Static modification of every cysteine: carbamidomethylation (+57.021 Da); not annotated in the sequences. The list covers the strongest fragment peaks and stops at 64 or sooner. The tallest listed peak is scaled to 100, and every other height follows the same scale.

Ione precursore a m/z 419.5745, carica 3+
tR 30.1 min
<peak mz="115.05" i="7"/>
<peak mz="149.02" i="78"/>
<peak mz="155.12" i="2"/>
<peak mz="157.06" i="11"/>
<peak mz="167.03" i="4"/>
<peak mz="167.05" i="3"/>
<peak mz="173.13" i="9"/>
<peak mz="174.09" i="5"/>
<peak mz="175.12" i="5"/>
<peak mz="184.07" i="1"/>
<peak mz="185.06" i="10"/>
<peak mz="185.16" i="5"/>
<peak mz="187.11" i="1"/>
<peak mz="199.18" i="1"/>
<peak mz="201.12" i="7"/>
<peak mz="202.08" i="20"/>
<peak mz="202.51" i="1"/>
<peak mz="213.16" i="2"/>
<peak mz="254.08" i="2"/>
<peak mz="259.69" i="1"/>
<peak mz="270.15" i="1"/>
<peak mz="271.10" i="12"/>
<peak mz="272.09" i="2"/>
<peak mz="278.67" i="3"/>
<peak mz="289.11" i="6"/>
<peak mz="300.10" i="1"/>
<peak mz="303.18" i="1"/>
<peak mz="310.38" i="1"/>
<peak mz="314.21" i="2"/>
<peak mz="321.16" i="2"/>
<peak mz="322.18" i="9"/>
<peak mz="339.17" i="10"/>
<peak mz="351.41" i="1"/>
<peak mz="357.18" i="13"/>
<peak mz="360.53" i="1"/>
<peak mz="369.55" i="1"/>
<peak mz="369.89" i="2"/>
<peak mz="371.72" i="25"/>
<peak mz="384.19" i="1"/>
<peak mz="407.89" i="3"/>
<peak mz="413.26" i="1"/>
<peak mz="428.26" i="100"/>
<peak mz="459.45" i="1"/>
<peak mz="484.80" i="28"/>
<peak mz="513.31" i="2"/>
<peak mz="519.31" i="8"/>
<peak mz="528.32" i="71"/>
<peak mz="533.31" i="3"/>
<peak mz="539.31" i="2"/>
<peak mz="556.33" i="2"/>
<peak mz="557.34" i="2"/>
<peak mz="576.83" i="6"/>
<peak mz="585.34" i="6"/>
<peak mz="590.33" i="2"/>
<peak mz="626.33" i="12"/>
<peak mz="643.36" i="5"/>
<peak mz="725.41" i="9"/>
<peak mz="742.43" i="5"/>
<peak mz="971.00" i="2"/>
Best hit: SNSIIVSPRQR
Probability: 99%
Theoretical neutral mass: 1255.6997 Da | Precursor mass error: +1.6 ppm | Explained intensity: 70% | Stretches of unproven order: P8-R9
Assignments: 173.13 = internal SI-CO; 174.09 = a2; 175.12 = y1; 184.07 = b2-H2O; 185.06 = b2-NH3; 185.16 = internal IV-CO; 187.11 = internal VS; 201.12 = internal SI; 202.08 = b2; 213.16 = internal IV; 271.10 = b3-H2O; 272.09 = b3-NH3; 278.67 = y4++; 289.11 = b3; 303.18 = y2; 314.21 = internal SII; 322.18 = y5++; 371.72 = y6++; 384.19 = b4-H2O; 428.26 = y7++; 484.80 = y8++; 519.31 = y9-H2O++; 528.32 = y9++; 539.31 = y4-NH3; 556.33 = y4; 576.83 = y10-NH3++; 585.34 = y10++; 626.33 = y5-NH3; 643.36 = y5; 725.41 = y6-NH3; 742.43 = y6

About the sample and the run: Sample from Homo sapiens. enzyme=trypsin. MS2 fragmentation method: HCD.